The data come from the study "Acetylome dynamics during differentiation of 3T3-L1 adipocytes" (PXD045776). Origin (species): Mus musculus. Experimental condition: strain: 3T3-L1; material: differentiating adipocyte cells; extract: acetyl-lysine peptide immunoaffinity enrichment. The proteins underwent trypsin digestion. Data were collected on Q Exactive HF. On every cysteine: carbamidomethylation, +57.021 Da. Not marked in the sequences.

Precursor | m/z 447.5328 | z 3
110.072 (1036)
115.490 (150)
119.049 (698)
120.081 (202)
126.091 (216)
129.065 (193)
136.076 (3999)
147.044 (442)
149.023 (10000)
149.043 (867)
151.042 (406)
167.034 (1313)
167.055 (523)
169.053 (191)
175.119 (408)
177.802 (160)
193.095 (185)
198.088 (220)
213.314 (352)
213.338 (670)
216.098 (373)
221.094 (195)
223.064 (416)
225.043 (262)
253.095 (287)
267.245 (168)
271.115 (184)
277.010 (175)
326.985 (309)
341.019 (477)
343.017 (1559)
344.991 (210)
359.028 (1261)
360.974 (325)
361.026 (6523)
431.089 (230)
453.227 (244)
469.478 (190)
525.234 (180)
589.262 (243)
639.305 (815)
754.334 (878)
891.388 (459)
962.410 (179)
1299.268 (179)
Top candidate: YGASAHDWMFR
Match probability: 99%
Mods: none
Elemental formula: C61H81N17O16S
Theoretical neutral mass: 1339.5768 Da
Share of listed intensity explained: 24%
Backbone bonds with an ion: 8 of 10
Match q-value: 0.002
Protein: Branched-chain-amino-acid aminotransferase, mitochondrial (Bcat2, O35855)
Observed mass: 1339.577 Da
Peptide ends: one end was not made by the enzyme
Marked peaks: {"H immonium": 110.072, "F immonium": 120.081, "Y immonium": 136.076, "y1": 175.119, "a2": 193.095, "internal GAS-18": 198.088, "internal GAS": 216.098, "b2": 221.094, "y3": 453.227, "y8^2": 525.234, "y10^2": 589.262, "y4": 639.305, "y5": 754.334, "y6": 891.388}